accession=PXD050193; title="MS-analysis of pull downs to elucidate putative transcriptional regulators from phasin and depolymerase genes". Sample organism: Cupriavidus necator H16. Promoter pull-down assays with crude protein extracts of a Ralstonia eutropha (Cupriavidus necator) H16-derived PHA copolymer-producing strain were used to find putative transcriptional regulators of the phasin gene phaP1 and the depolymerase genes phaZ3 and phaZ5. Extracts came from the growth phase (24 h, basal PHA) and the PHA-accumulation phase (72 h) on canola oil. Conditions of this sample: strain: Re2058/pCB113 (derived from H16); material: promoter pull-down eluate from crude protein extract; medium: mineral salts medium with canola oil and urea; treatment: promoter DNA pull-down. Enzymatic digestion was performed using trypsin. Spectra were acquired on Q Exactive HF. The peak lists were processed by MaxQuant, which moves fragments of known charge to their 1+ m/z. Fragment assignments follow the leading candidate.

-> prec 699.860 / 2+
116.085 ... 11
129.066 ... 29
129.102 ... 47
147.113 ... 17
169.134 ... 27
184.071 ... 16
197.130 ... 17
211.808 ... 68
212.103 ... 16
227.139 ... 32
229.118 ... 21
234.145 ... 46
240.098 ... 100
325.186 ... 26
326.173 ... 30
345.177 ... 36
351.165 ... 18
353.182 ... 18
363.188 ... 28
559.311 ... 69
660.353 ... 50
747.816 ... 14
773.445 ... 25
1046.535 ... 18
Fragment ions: 147.113: y1 +K; 234.145: y2 +S; 363.188: y3 +E; 559.311: y5 +PV; 660.353: y6 +T; 773.445: y7 +I; 1046.535: y10 +DGT; 240.098: b2 +(pyro)-QQ; 353.182: b3 +I; 129.102: y1-H2O; 345.177: y3-H2O; 212.103: a2; 325.186: a3; 169.134: internal PV-CO; 197.130: internal PV; 229.118: internal ID; 326.173: internal PVE
Leading candidate: (pyro)-QQIDGTITPVESK
How sure: very high, 99%
Lower-ranked matches: nothing close
Theoretical neutral mass: 1397.7038 Da
Explained intensity: 76%
Bonds covered: 8 of 12
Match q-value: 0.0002
Protein: Surface antigen domain-containing protein (H16_B1227, Q0K1V7)
Residues: 89-101
Precursor neutral mass: 1397.705 Da
Stretches of unproven order: Q1-Q2, D4-T6, P9-V10